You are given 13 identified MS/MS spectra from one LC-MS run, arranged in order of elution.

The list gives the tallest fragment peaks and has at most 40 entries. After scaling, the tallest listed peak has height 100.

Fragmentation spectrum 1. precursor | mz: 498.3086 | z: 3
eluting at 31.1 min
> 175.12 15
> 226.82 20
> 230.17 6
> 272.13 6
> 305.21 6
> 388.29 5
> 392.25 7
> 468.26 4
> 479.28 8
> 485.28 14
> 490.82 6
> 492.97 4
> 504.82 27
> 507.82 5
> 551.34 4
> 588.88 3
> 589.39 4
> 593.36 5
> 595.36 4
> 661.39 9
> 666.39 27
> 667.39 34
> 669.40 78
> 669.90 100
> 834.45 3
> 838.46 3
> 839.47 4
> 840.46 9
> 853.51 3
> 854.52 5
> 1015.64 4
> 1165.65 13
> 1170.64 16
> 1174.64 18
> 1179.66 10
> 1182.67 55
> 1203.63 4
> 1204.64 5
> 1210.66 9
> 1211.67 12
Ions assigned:
175.12  y1+ +R
485.28  y4+ +PVN
507.82  y6++ +PK(+304.21)
551.34  y7++ +S
392.25  b1+ +(+304.21)-S
479.28  b2+ +S
504.82  b4++ +PK(+304.21)
272.13  y2-NH3+
468.26  y4-NH3+
305.21  intact tag
Best candidate: (+304.21)-SSPK(+304.21)PVNR
Conf.: almost certain, 98%
Precursor mass error: +1.4 ppm
Explained intensity: 17%

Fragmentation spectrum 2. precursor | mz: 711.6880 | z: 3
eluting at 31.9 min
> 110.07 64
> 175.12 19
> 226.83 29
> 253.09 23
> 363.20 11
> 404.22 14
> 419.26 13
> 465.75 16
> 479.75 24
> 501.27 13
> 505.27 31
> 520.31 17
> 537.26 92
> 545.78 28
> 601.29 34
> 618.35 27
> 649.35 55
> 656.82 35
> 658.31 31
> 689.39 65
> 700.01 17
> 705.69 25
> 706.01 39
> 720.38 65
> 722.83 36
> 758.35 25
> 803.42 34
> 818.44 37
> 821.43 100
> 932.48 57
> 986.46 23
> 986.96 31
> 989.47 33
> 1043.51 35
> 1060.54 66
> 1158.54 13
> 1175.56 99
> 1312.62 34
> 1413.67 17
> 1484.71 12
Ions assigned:
175.12  y1+ +R
404.22  y4+ +TGA
505.27  y5+ +T
618.35  y6+ +L
689.39  y7+ +A
818.44  y8+ +E
932.48  y9+ +N
1060.54  y10+ +Q
1175.56  y11+ +D
1312.62  y12+ +H
656.82  y12++
1413.67  y13+ +T
1484.71  y14+ +A
419.26  b1+ +(+304.21)-N
520.31  b2+ +T
649.35  b3+ +E
720.38  b4+ +A
821.43  b5+ +T
479.75  b6++ +H
537.26  b7++ +D
601.29  b8++ +Q
658.31  b9++ +N
722.83  b10++ +E
758.35  b11++ +A
1043.51  y10-NH3+
1158.54  y11-NH3+
803.42  b5-H2O+
705.69  prec-H2O+++
706.01  prec-NH3+++
253.09  internal-HD
110.07  imm(H)
Best candidate: (+304.21)-NTEATHDQNEALTTGAR
Conf.: almost certain, 99%
Precursor mass error: +0.1 ppm
Explained intensity: 86%

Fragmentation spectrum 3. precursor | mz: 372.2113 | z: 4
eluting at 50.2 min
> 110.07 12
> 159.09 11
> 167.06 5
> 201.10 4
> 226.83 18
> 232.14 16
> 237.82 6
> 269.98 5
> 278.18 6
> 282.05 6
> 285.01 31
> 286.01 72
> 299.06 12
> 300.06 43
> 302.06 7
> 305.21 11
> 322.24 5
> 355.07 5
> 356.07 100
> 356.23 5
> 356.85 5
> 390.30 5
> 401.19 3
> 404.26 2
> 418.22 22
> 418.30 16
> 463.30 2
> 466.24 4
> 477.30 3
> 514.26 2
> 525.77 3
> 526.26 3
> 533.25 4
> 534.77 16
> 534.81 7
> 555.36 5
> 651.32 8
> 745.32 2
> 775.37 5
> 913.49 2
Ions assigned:
232.14  y2+ +GR
418.22  y3+ +W
533.25  y4+ +D
775.37  y6+ +LE
466.24  y7++ +R
534.77  y8++ +H
356.85  y8+++
418.30  b1+ +(+304.21)-I
555.36  b2+ +H
278.18  b2++
356.23  b3++ +R
237.82  b3+++
477.30  b5++ +LE
534.81  b6++ +D
401.19  y3-NH3+
201.10  y3-NH3++
525.77  y8-H2O++
526.26  y8-NH3++
404.26  b4-NH3++
390.30  a1+
514.26  internal-RLED
110.07  imm(H)
159.09  imm(W)
305.21  intact tag
Best candidate: (+304.21)-IHRLEDWGR
Conf.: almost certain, 99%
Precursor mass error: -0.8 ppm
Explained intensity: 35%

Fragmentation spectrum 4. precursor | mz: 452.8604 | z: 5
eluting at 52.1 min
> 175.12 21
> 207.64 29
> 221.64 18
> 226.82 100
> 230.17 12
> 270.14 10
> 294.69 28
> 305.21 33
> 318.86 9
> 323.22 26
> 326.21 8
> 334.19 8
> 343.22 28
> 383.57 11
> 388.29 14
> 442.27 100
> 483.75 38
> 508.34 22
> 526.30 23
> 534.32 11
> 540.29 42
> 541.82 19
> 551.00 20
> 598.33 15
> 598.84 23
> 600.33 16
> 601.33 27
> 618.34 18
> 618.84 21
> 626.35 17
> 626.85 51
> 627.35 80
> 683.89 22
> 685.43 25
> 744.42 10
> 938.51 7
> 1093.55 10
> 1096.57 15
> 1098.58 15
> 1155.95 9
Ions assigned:
294.69  y2++ +HK(+304.21)
685.43  y3+ +P
343.22  y3++
318.86  y6+++ +PAT
541.82  y8++ +GA
483.75  b6++
540.29  b7++ +L
618.34  b9++ +VG
270.14  internal-PAT
305.21  intact tag
618.84  b9++ isotope
Best candidate: (+304.21)-RDGTMTLVGAPATPHK(+304.21)
Conf.: highly likely, 90%
Precursor mass error: +0.1 ppm
Explained intensity: 27%

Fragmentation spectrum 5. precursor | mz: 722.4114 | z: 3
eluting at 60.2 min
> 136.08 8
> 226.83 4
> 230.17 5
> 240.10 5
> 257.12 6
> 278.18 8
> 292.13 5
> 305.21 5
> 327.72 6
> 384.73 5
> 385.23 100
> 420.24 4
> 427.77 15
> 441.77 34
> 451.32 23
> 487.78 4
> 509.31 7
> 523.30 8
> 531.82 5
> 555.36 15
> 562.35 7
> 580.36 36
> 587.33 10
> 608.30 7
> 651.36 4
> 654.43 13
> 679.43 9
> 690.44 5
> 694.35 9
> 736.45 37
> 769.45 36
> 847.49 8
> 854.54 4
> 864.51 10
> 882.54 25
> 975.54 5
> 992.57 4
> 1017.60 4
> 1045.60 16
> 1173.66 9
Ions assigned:
451.32  y1+ +K(+304.21)
580.36  y2+ +E
679.43  y3+ +V
736.45  y4+ +G
864.51  y5+ +Q
992.57  y6+ +Q
555.36  b2+ +(+304.21)-HL
278.18  b2++
654.43  b3+ +V
327.72  b3++
769.45  b4+ +D
385.23  b4++
882.54  b5+ +L
441.77  b5++
1045.60  b6+ +Y
523.30  b6++
1173.66  b7+ +Q
587.33  b7++
651.36  b8++ +Q
562.35  y2-H2O+
847.49  y5-NH3+
975.54  y6-NH3+
487.78  y6-H2O++
854.54  a5+
1017.60  a6+
257.12  internal-QQ
292.13  internal-YQ
136.08  imm(Y)
305.21  intact tag
Best candidate: (+304.21)-HLVDLYQQQGVEK(+304.21)
Conf.: almost certain, 99%
Precursor mass error: -0.6 ppm
Explained intensity: 87%

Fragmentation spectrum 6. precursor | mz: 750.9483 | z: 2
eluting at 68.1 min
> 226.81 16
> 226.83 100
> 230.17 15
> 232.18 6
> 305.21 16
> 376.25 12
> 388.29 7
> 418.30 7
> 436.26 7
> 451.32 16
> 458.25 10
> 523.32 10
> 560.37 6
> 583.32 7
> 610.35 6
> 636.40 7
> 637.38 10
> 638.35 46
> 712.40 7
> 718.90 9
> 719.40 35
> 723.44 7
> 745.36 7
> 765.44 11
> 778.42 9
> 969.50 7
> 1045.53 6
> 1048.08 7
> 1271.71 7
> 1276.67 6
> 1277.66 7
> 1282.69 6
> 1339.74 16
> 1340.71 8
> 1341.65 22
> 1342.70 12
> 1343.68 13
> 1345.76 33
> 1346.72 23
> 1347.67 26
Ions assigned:
451.32  y1+ +K(+304.21)
637.38  y3+ +DA
376.25  b1+ +(+304.21)-A
523.32  b2+ +F
636.40  b3+ +L
305.21  intact tag
Best candidate: (+304.21)-AFLIDDAK(+304.21)
Conf.: highly likely, 85%
Precursor mass error: -1.6 ppm
Explained intensity: 12%

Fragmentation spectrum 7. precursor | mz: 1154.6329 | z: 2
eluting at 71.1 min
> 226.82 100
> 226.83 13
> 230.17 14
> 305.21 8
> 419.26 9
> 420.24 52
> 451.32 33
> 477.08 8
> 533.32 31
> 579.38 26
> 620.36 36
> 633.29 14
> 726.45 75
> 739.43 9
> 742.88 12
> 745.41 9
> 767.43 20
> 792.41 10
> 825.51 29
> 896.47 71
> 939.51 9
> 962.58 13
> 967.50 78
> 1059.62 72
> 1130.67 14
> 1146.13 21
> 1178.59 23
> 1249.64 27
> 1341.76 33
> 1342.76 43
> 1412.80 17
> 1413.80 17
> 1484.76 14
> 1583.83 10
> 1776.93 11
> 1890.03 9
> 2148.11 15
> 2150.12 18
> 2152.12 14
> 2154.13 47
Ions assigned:
451.32  y1+ +K(+304.21)
579.38  y2+ +Q
726.45  y3+ +F
825.51  y4+ +V
962.58  y5+ +H
1059.62  y6+ +P
1130.67  y7+ +A
1341.76  y9+ +PN
1412.80  y10+ +A
420.24  b1+ +(+304.21)-D
533.32  b2+ +I
620.36  b3+ +S
767.43  b4+ +F
896.47  b5+ +E
967.50  b6+ +A
1178.59  b8+ +PN
1249.64  b9+ +A
739.43  a4+
939.51  a6+
1146.13  prec-NH3++
305.21  intact tag
1342.76  y9+ isotope
1413.80  y10+ isotope
Best candidate: (+304.21)-DISFEAPNAPHVFQK(+304.21)
Conf.: almost certain, 99%
Precursor mass error: +0.2 ppm
Explained intensity: 70%

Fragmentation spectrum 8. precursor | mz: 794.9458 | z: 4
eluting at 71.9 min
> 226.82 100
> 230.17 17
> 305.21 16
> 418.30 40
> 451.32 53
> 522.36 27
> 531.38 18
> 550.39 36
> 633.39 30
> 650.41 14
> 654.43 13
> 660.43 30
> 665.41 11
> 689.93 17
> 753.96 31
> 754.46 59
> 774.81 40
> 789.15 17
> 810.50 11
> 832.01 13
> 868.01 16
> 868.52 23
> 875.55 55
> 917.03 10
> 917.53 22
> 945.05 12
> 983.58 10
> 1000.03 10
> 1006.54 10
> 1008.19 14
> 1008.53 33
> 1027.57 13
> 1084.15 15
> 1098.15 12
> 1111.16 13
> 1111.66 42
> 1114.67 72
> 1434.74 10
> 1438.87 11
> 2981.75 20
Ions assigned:
451.32  y1+ +K(+304.21)
522.36  y2+ +A
650.41  y3+ +Q
633.39  b6++
689.93  b7++ +L
753.96  b8++ +Q
810.50  b9++ +L
868.01  b10++ +D
1027.57  b13++ +TAM(+15.99)
945.05  b12-H2O++
305.21  intact tag
868.52  b10++ isotope
Best candidate: (+304.21)-GIK(+304.21)TEQLQLDTAM(+15.99)WDTAQAK(+304.21)
Conf.: highly likely, 90%
Precursor mass error: +5.4 ppm
Explained intensity: 26%

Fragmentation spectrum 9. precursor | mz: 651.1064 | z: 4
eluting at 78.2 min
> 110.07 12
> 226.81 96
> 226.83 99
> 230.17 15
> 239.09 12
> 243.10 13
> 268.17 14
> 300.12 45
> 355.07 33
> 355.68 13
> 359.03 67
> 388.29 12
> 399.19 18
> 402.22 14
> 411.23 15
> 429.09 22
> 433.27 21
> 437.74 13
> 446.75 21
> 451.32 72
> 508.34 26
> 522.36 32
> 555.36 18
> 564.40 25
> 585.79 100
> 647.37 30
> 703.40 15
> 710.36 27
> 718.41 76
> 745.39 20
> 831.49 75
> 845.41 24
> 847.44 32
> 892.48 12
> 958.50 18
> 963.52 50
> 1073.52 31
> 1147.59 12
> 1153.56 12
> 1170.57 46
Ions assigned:
710.36  y5+
355.68  y5++
1073.52  y8+ +PEH
1170.57  y9+ +P
585.79  y9++
433.27  b1+ +(+304.21)-Q
647.37  b3+ +VD
718.41  b4+ +A
831.49  b5+ +I
110.07  imm(H)
Best candidate: (+304.21)-QVDAIIVSTSLPPEHPFYQR
Conf.: highly likely, 90%
Precursor mass error: +1.6 ppm
Explained intensity: 33%

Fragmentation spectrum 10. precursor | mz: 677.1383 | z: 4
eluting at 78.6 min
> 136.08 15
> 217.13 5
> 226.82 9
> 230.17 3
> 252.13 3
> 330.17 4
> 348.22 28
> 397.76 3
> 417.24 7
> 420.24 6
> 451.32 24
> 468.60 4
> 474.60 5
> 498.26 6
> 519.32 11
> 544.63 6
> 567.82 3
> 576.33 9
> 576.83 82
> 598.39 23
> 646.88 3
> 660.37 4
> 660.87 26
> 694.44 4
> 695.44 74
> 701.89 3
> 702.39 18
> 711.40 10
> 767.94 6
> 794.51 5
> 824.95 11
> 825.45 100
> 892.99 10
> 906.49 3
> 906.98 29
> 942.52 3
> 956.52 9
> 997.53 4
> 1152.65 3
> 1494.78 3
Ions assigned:
451.32  y1+ +K(+304.21)
598.39  y2+ +F
695.44  y3+ +P
348.22  y3++
794.51  y4+ +V
397.76  y4++
420.24  b1+ +(+304.21)-D
519.32  b4++ +QGK(+304.21)
1152.65  b5+ +D
576.83  b5++
660.87  b7++ +PA
711.40  b8++ +T
767.94  b9++ +L
825.45  b10++ +D
906.98  b11++ +Y
956.52  b12++ +V
567.82  b5-H2O++
702.39  b8-H2O++
997.53  b13-NH3++
330.17  internal-TLD
498.26  internal-PATLD
136.08  imm(Y)
Best candidate: (+304.21)-DQGK(+304.21)DPATLDYVVPFK(+304.21)
Conf.: almost certain, 99%
Precursor mass error: -0.6 ppm
Explained intensity: 84%

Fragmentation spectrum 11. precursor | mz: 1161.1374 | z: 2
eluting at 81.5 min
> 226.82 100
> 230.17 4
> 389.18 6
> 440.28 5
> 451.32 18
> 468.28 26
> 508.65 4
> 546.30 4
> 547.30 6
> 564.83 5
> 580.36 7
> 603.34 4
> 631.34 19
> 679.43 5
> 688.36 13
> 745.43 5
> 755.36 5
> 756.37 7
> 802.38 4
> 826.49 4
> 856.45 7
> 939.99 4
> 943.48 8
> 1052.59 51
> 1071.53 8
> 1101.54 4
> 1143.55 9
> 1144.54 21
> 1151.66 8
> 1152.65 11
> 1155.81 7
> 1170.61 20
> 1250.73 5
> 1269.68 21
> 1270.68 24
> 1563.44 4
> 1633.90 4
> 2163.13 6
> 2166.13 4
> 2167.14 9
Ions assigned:
451.32  y1+ +K(+304.21)
580.36  y2+ +E
679.43  y3+ +V
826.49  y4+ +F
1052.59  y6+ +PE
1151.66  y7+ +V
1250.73  y8+ +V
1633.90  y12+
468.28  b1+ +(+304.21)-Y
631.34  b2+ +Y
688.36  b3+ +G
856.45  b5+ +PA
943.48  b6+ +S
1071.53  b7+ +Q
1170.61  b8+ +V
1269.68  b9+ +V
440.28  a1+
603.34  a2+
389.18  internal-YGPA
1270.68  b9+ isotope
Best candidate: (+304.21)-YYGPASQVVPEFVEK(+304.21)
Conf.: almost certain, 99%
Precursor mass error: +0.1 ppm
Explained intensity: 54%

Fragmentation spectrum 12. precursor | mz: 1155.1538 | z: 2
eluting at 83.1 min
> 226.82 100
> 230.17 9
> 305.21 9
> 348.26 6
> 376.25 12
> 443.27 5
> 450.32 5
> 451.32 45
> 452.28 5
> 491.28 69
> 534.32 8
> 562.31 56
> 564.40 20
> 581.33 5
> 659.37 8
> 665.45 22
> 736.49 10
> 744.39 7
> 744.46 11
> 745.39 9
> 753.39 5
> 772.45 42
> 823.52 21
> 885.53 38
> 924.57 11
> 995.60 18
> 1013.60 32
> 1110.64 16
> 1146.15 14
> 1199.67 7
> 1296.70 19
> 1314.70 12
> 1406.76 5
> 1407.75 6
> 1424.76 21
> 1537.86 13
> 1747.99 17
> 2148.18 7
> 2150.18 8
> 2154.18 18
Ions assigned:
451.32  y1+ +K(+304.21)
564.40  y2+ +L
665.45  y3+ +T
736.49  y4+ +A
823.52  y5+ +S
924.57  y6+ +T
995.60  y7+ +A
1110.64  y8+ +D
1296.70  y9+ +W
1424.76  y10+ +Q
1537.86  y11+ +I
1747.99  y13+ +PL
376.25  b1+ +(+304.21)-A
491.28  b2+ +D
562.31  b3+ +A
659.37  b4+ +P
772.45  b5+ +L
885.53  b6+ +I
1013.60  b7+ +Q
1199.67  b8+ +W
1314.70  b9+ +D
1406.76  y10-H2O+
1407.75  y10-NH3+
348.26  a1+
534.32  a3+
744.46  a5+
1146.15  prec-H2O++
452.28  internal-PLIQ
753.39  internal-PLIQWD
305.21  intact tag
Best candidate: (+304.21)-ADAPLIQWDATSATLK(+304.21)
Conf.: almost certain, 99%
Precursor mass error: +0.3 ppm
Explained intensity: 77%

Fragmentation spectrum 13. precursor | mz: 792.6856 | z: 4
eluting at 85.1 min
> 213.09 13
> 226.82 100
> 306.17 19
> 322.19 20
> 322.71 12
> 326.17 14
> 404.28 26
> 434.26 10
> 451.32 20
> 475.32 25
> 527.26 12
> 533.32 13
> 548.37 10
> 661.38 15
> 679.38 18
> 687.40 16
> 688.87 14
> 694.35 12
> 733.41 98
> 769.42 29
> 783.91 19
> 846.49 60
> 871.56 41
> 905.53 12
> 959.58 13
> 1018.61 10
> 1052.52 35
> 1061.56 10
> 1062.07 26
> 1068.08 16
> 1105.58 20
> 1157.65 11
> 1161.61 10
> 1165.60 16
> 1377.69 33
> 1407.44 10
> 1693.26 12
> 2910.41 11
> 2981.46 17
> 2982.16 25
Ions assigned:
694.35  y6+
1052.52  y9+ +PNF
1165.60  y10+ +L
1377.69  y12+ +PD
1061.56  y16++
1161.61  y18++ +IS
404.28  b1+ +(+304.21)-V
533.32  b2+ +E
733.41  b4+ +AE
846.49  b5+ +I
959.58  b6+ +I
326.17  internal-PDL
Best candidate: (+304.21)-VEAEIISPNK(+304.21)TPDLPNFAETFAR
Conf.: highly likely, 90%
Precursor mass error: -0.8 ppm
Explained intensity: 38%

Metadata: The digest was prepared with trypsin. The instrument was Orbitrap Fusion Lumos.